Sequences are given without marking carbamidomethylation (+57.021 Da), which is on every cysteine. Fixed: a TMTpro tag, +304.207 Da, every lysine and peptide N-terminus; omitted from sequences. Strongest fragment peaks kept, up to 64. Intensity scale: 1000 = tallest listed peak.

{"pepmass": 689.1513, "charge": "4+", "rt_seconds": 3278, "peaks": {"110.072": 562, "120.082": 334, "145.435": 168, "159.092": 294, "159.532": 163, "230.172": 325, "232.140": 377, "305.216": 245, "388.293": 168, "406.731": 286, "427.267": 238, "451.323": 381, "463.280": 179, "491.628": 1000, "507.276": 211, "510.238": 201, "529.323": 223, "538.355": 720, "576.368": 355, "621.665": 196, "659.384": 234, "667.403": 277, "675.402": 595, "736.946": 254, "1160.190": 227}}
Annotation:
b7+++ 491.63
y2 538.36
b3 675.40
immonium H 110.07
y1 451.32
immonium W 159.09
b4++ 406.73
y3 667.40
b7++ 736.95
whole tag 305.22
b8+++ 529.32
b5++ 463.28
Possible identities: {"QIEHLKDLISDWESK": "99%"}
Elemental formula: C106[13C]21H204N24[15N]6O36 | Bond coverage: 8 of 14 | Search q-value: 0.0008 | Protein: Microtubule-actin cross-linking factor 1, isoforms 1/2/3/4 (Macf1, Q9QXZ0) | Measured neutral mass: 2752.576 Da

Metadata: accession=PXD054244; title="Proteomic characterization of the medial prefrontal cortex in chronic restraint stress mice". Material from Mus musculus was analysed. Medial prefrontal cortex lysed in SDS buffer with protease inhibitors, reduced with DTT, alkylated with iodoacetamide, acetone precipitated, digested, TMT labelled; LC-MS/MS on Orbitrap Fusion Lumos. The sample: material: medial prefrontal cortex. Protease for the digest: trypsin. Instrument for these spectra: Orbitrap Fusion Lumos.